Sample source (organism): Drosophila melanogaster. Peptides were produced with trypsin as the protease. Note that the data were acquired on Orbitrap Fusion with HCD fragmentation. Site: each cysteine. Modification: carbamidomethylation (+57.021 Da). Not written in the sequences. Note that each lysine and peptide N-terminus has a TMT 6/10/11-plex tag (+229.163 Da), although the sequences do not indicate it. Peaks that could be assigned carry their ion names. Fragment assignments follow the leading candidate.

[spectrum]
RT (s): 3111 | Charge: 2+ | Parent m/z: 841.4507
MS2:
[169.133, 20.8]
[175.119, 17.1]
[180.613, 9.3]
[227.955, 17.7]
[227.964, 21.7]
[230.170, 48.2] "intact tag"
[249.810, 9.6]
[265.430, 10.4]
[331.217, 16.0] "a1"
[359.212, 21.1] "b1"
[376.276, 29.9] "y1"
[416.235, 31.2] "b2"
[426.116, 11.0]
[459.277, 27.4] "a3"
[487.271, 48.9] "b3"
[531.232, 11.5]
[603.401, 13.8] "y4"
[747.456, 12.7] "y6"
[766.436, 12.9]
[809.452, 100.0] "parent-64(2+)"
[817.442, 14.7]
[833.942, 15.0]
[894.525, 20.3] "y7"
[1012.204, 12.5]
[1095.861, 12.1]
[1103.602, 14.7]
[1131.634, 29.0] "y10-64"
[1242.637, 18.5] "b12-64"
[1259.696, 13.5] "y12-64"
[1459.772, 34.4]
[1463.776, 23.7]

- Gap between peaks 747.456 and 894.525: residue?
  The gap equals 147.069 and corresponds to phenylalanine (F), which has a residue mass of 147.068.

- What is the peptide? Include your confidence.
  EGAPM[Oxidation]GFGSGAVK
How sure: 99%

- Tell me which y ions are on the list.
  y1, y4, y6 and y7.

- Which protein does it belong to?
  MIP15933p (Eb1-RA, D3DMK3), residues 158 to 170 (not unique: other genes encoding it, 1).